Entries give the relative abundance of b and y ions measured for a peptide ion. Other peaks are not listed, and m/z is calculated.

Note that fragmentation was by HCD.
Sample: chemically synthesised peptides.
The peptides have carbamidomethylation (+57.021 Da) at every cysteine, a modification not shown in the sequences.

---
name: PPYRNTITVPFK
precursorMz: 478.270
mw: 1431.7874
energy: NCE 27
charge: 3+
mzs: [147.11,294.18,365.19,391.23,421.73,472.25,521.79,570.31,591.35,619.85,643.85,668.37,1042.57]
intensities: [122,24,49,244,49,146,219,73,73,73,49,999,49]
assignment: ["y1","y2","b6^2+","y3","b7^2+","b8^2+","b9^2+","b10^2+","y5","y10^2+","b11^2+","y11^2+","b9"]

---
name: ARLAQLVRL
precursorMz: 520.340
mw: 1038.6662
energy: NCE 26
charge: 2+
mzs: [132.10,228.15,288.20,376.74,387.27,454.79,484.82,500.36,540.33,628.41,653.41,699.45,752.48,812.54]
intensities: [182,363,182,91,91,999,91,91,182,182,272,272,454,636]
assignment: ["y1","b2","y2","b7^2+","y3","b8^2+","y8^2+","y4","b5","y5","b6","y6","b7","y7"]

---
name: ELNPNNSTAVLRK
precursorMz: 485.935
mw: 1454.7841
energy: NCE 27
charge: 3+
mzs: [147.11,243.13,293.71,357.18,387.75,416.30,444.77,501.79,515.37,550.31,586.40,607.34,687.45,888.53,1002.57]
intensities: [10,50,10,10,20,30,30,70,40,999,50,290,40,40,20]
assignment: ["y1","b2","y5^2+","b3","y7^2+","y3","y8^2+","y9^2+","y4","y10^2+","y5","y11^2+","y6","y8","y9"]

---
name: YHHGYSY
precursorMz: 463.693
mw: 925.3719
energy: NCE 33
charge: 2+
mzs: [182.08,248.11,269.11,301.13,329.64,373.16,432.18,438.19,495.21,626.26,658.27,745.31,763.32]
intensities: [999,20,490,340,60,150,30,310,220,50,190,100,60]
assignment: ["y1","b4^2+","y2","b2","b5^2+","b6^2+","y3","b3","b4","y5","b5","b6","y6"]

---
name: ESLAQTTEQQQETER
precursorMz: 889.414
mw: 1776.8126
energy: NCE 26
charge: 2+
mzs: [175.12,217.08,304.16,330.17,401.20,405.21,524.24,529.26,534.25,625.29,630.31,662.31,689.32,724.83,731.36,781.38,790.37,824.89,860.40,918.43,988.46,1047.47,1116.52,1148.52,1244.58,1249.57,1373.62,1377.62,1448.66]
intensities: [120,90,100,270,210,230,20,120,240,40,70,330,140,140,30,80,290,20,40,440,50,440,30,699,30,999,20,430,170]
assignment: ["y1","b2","y2","b3","b4","y3","y8^2+","b5","y4","y10^2+","b6","y5","y11^2+","y12^2+","b7","y13^2+","y6","y14^2+","b8","y7","b9","y8","b10","y9","b11","y10","b12","y11","y12"]

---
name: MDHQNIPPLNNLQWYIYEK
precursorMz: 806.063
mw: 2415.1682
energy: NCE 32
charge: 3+
mzs: [147.11,276.16,384.13,418.69,439.22,467.22,512.19,552.30,626.24,637.80,715.37,739.32,742.38,758.37,790.91,836.37,839.44,901.45,933.42,1029.50,1046.51,1142.59,1256.63,1274.59,1370.67]
intensities: [380,220,120,180,619,100,180,240,450,70,310,999,60,40,40,90,200,350,50,240,60,90,80,40,100]
assignment: ["y1","y2","b3","b7^2+","y3","b8^2+","b4","y4","b5","b11^2+","y5","b6","y11^2+","b13^2+","y12^2+","b7","y13^2+","y6","b8","y7","b9","y8","y9","b11","y10"]

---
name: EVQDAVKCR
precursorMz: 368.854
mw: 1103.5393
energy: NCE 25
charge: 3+
mzs: [175.12,232.13,281.66,317.18,335.15,374.69,438.72,463.24,488.26,562.31,633.35,748.38]
intensities: [34,103,172,379,241,999,689,448,69,138,103,34]
assignment: ["y1","y3^2+","y4^2+","y5^2+","y2","y6^2+","y7^2+","y3","y8^2+","y4","y5","y6"]

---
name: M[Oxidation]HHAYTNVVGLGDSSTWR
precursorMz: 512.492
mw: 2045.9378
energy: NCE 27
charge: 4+
mzs: [175.12,318.66,361.20,376.17,379.16,436.18,462.25,485.71,535.25,549.28,563.76,620.30,636.31,648.81,751.34,808.36,871.35,921.44,970.42,978.46,1069.49,1126.51]
intensities: [40,20,80,50,20,659,200,999,160,260,619,60,310,20,170,490,210,10,160,170,20,40]
assignment: ["y1","y5^2+","y2","y6^2+","b6^2+","b7^2+","y3","b8^2+","b9^2+","y4","b10^2+","b11^2+","y5","b12^2+","y6","y7","b7","y8","b8","y9","b9","b10"]